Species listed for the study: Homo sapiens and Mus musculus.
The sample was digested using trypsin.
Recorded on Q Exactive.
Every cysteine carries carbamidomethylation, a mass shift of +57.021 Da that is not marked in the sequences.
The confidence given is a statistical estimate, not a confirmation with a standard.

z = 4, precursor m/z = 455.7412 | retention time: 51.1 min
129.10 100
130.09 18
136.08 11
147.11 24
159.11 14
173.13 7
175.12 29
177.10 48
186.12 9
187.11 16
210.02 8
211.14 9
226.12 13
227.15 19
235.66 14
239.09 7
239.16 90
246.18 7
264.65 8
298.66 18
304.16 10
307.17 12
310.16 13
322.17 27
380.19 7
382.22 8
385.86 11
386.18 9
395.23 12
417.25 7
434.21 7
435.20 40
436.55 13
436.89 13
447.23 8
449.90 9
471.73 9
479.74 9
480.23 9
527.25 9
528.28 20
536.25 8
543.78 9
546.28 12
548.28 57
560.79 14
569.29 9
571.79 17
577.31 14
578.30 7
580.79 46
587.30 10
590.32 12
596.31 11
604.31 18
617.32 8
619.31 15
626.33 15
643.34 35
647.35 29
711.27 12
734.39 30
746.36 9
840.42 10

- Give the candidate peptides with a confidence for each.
  KRNVDSSGNKSVLMER
Reliability: 99%

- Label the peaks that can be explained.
  175.12 (y1), 298.66 (b5-17^2+), 304.16 (y2), 307.17 (b5^2+), 382.22 (b3-17), 435.20 (y3), 479.74 (b9^2+), 543.78 (b10^2+), 548.28 (y4), 560.79 (y10^2+), 578.30 (b11-18^2+), 587.30 (b11^2+), 604.31 (y11^2+), 647.35 (y5), 734.39 (y6)

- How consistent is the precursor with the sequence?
  Computed m/z 455.7415, giving -0.7 ppm error.